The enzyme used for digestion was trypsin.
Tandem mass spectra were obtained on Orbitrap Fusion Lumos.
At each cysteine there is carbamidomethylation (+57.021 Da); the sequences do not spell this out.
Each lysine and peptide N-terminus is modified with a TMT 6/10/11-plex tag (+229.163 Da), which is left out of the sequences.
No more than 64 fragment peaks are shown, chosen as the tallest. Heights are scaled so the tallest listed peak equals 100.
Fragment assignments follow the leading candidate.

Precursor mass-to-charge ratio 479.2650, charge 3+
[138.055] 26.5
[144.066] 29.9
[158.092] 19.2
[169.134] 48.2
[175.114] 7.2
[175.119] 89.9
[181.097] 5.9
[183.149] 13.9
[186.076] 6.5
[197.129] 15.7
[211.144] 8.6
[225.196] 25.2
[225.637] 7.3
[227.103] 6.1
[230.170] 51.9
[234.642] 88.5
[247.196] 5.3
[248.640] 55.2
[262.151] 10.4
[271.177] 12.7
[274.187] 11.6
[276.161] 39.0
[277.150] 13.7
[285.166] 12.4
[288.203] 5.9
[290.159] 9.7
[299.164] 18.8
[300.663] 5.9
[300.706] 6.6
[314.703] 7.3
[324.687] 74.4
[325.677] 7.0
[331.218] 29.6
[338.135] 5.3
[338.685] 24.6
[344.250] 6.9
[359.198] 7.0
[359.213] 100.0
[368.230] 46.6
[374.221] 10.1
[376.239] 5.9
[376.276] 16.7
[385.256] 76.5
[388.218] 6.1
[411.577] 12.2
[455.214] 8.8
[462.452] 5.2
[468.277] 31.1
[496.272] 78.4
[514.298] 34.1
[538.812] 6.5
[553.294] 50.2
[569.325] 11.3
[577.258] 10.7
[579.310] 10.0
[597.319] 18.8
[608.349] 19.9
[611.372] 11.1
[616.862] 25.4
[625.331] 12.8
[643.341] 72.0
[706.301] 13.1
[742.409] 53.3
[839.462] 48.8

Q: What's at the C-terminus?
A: Residue: arginine (R).

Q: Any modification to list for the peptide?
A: Negative.

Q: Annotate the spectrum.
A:
ion	m/z
y1	175.119
y2	288.203
y3	385.256
y4	514.298
y5	643.341
y6	742.409
y7	839.462
b1	359.213
b2	496.272
b2^2	248.640
b3	597.319
b3^2	299.164
y1-NH3	158.092
y2-NH3	271.177
y3-NH3	368.230
y5-H2O	625.331
b3-H2O	579.310
b3-H2O^2	290.159
b4-H2O^2	338.685
b5-H2O^2	388.218
a1	331.218
a2	468.277
a3	569.325
internal PV-CO	169.134
internal PL-CO	183.149
internal PV	197.129
internal PL	211.144
internal EP	227.103
internal PVEE	455.214
intact tag	230.170

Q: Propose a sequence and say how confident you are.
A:
* EHTPVEEPLR (very high, 99%)

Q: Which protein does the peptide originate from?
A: Calmodulin-regulated spectrin-associated protein 1 (Camsap1, A2AHC3), residues 1200 to 1209.

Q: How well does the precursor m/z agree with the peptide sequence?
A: Compared with the calculated m/z (479.2629), the error amounts to +4.3 ppm.